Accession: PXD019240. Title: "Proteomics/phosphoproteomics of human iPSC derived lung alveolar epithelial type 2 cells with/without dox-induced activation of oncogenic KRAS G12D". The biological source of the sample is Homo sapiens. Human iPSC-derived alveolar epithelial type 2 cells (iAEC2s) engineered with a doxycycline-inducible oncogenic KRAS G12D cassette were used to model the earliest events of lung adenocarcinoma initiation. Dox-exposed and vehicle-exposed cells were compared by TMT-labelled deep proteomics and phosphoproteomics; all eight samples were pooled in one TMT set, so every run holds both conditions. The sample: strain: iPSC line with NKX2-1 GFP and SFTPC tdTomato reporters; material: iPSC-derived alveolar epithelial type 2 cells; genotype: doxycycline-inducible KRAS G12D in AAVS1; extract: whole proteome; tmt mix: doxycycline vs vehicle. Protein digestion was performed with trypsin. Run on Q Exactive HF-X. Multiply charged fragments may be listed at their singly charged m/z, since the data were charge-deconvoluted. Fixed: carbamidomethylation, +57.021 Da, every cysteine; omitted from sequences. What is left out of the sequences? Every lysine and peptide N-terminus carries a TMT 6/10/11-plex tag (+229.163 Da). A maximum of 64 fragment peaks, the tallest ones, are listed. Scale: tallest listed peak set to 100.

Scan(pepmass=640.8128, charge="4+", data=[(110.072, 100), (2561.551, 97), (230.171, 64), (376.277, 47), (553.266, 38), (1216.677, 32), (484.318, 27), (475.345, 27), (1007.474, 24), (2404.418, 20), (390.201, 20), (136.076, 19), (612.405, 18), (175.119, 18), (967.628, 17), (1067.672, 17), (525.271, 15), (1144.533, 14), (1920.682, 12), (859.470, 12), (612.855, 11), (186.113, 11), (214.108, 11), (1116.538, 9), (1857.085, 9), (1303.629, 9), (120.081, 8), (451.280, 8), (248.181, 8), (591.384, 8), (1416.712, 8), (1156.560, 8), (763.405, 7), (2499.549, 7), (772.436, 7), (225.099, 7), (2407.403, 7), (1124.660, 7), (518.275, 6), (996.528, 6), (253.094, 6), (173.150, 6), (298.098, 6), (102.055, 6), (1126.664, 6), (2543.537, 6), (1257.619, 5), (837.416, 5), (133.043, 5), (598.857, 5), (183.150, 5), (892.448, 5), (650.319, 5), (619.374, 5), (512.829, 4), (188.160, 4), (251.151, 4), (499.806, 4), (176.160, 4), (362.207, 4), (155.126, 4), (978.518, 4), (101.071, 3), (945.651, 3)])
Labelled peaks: 376.277 (y1 +K), 475.345 (y2 +V), 612.405 (y3 +H), 772.436 (y4 +C), 859.470 (y5 +S), 996.528 (y6 +H), 1156.560 (y7 +C), 1303.629 (y8 +F), 1416.712 (y9 +L), 390.201 (b1 +C), 553.266 (b2 +Y), 650.319 (b3 +P), 763.405 (b4 +L), 892.448 (b5 +E), 1007.474 (b6 +D), 1144.533 (b7 +H), 1257.619 (b8 +L), 978.518 (y6-H2O), 362.207 (a1), 525.271 (a2), 1116.538 (a7), 225.099 (int HS), 251.151 (int HL), 253.094 (int DH), 298.098 (int CH), 102.055 (immonium E), 110.072 (immonium H), 120.081 (immonium F), 133.043 (immonium C(cam)), 136.076 (immonium Y), 230.171 (intact tag)
Best match: CYPLEDHLFCHSCHVK
Match confidence: near certain
Modified residues: only the fixed ones; Elemental formula: C107[13C]8H172N28[15N]2O30S3; Calculated mass: 2559.2227 Da; Precursor mass error: -0.2 ppm; Intensity explained: 57%; Bond coverage: 15 of 15; From protein: LIM domain-containing protein 1 (LIMD1, Q9UGP4); Protein positions: 645-660; Neutral mass: 2559.222 Da; Order not fixed by the main ion series: none